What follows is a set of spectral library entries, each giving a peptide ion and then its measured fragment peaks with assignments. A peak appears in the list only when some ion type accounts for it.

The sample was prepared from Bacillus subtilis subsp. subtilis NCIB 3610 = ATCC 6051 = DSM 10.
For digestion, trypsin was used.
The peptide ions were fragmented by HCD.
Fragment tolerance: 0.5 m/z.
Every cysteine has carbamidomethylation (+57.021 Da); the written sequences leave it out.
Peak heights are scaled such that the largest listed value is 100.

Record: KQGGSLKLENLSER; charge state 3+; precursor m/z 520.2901
239.07; 28% (b2-H2O)
240.10; 29% (b2-NH3)
257.16; 18% (b2)
304.16; 16% (y2)
373.09; 16% (y3-H2O)
391.22; 59% (y3)
471.43; 23% (b9^2+)
494.84; 35% (y8^2+)
504.23; 33% (y4)
505.16; 14% (y4 13C)
514.59; 41% (precursor-H2O^3+)
553.20; 19% (b6-H2O)
571.22; 43% (b6)
618.22; 70% (y5)
619.26; 16% (y5 13C)
651.97; 78% (y12^2+)
715.72; 28% (y13^2+)
747.31; 100% (y6)
748.43; 28% (y6 13C)
860.32; 93% (y7)
861.39; 37% (y7 13C)
988.47; 39% (y8)
Estimated confidence: 0.99

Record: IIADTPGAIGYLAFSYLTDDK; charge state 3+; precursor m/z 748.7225
227.10; 61% (b2)
244.12; 39% (y2-H2O)
262.20; 40% (y2)
298.12; 28% (b3)
377.14; 32% (y3)
413.10; 28% (b4)
478.24; 57% (y4)
591.14; 41% (y5)
593.35; 29% (b12^2+ or b6-H2O)
742.50; 100% (precursor-H2O^3+)
753.25; 34% (y13^2+)
754.19; 46% (y6)
841.47; 53% (y7)
909.48; 53% (b10)
988.34; 51% (y8)
989.48; 39% (y8 13C)
1059.44; 52% (y9)
1072.62; 27% (b11)
Estimated confidence: 0.99

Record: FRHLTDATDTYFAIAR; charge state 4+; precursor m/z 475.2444
287.15; 10% (b2-NH3)
289.29; 11% (y5^2+)
304.20; 8% (b2)
328.25; 9% (b5^2+)
359.19; 52% (y3)
360.16; 11% (y3 13C)
421.48; 31% (b7^2+ or y7^2+)
430.24; 100% (y4)
431.18; 31% (y4 13C)
441.06; 13% (b3 or b11^3+)
472.01; 20% (b8^2+)
520.19; 11% (b9-H2O^2+ or y9-H2O^2+)
529.54; 68% (y9^2+ or b9^2+)
554.17; 11% (b4)
571.02; 57% (b10-H2O^2+)
577.28; 89% (y5)
578.27; 29% (y5 13C)
579.99; 51% (b10^2+)
661.78; 7% (b11^2+)
770.32; 16% (b6 or b13^2+)
841.41; 11% (y7 or b7)
853.37; 33% (b15-H2O^2+)
1057.42; 10% (b9 or y9)
1140.52; 7% (b10-H2O)
Estimated confidence: 0.99

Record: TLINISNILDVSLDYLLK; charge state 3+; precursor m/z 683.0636
214.98; 99% (b2)
242.06; 45% (y2-H2O)
300.20; 39% (a3)
424.13; 71% (b4-H2O)
442.29; 45% (b4)
536.17; 37% (y4)
538.16; 55% (b5-NH3)
555.12; 40% (b5)
637.28; 100% (y11-H2O^2+)
651.11; 42% (y5)
739.30; 58% (b7-NH3)
756.31; 44% (b7 or b14^2+)
851.29; 60% (y7)
950.45; 39% (y8)
1065.46; 86% (y9)
1066.45; 39% (y9 13C)
Estimated confidence: 0.99

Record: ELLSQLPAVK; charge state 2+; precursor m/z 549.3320
215.15; 89% (a2)
225.09; 16% (b2-H2O)
243.16; 54% (b2)
246.21; 13% (y2)
317.21; 6% (y3)
338.15; 18% (b3-H2O)
356.10; 6% (b3)
396.21; 5% (y4-H2O)
414.19; 100% (y4)
415.10; 21% (y4 13C)
425.24; 11% (b4-H2O)
527.29; 41% (y5)
528.41; 7% (y5 13C)
553.16; 6% (b5-H2O)
637.34; 4% (y6-H2O)
638.37; 13% (y6-NH3)
655.37; 26% (y6)
666.32; 6% (b6-H2O)
724.35; 4% (y7-H2O)
725.35; 8% (y7-NH3)
742.37; 97% (y7)
743.44; 26% (y7 13C)
855.42; 50% (y8)
856.52; 19% (y8 13C)
Estimated confidence: 0.99